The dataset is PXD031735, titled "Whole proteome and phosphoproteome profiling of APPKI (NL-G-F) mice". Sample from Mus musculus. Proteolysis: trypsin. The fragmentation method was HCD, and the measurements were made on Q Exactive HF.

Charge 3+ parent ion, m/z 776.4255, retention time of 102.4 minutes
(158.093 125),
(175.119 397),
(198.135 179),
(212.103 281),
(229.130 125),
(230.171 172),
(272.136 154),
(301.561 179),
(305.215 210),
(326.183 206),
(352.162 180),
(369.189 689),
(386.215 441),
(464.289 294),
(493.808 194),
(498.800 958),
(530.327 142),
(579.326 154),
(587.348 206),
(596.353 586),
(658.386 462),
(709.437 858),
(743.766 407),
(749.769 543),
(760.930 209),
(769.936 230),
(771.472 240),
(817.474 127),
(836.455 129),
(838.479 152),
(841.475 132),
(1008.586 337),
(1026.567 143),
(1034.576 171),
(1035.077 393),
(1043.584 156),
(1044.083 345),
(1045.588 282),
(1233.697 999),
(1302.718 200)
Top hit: (+304.21)-PQGAIRS(+79.97)PQGLELPLPNR
Conf.: 99%
Modified residues: a TMTpro tag on the N-terminus and phosphorylation on S7; Elemental formula: C93[13C]7H169N28[15N]2O31P; Theoretical neutral mass: 2326.2483 Da; Backbone bonds with an ion: 12 of 17; Order not shown by the fragments: P1-Q2, P8-Q9, G10-L11, P14-L15, P16-N17
Labelled peaks:
(158.093 125) (y(1)-NH3+),
(175.119 397) (y(1)+),
(198.135 179) (none),
(212.103 281) (internal PN),
(229.130 125) (none),
(230.171 172) (none),
(272.136 154) (y(2)-NH3+),
(301.561 179) (none),
(305.215 210) (whole tag),
(326.183 206) (none),
(352.162 180) (none),
(369.189 689) (y(3)-NH3+),
(386.215 441) (y(3)+),
(464.289 294) (b(6)++),
(493.808 194) (none),
(498.800 958) (b(7)-H3PO4++),
(530.327 142) (b(2)+),
(579.326 154) (y(5)-NH3+),
(587.348 206) (b(3)+),
(596.353 586) (y(5)+),
(658.386 462) (b(4)+),
(709.437 858) (y(6)+),
(743.766 407) (precursor-H3PO4+++),
(749.769 543) (none),
(760.930 209) (b(12)-H3PO4++),
(769.936 230) (none),
(771.472 240) (b(5)+),
(817.474 127) (b(13)-H3PO4++),
(836.455 129) (none),
(838.479 152) (y(7)+),
(841.475 132) (none),
(1008.586 337) (y(9)+),
(1026.567 143) (none),
(1034.576 171) (none),
(1035.077 393) (none),
(1043.584 156) (none),
(1044.083 345) (none),
(1045.588 282) (none),
(1233.697 999) (y(11)+),
(1302.718 200) (y(12)-H3PO4+)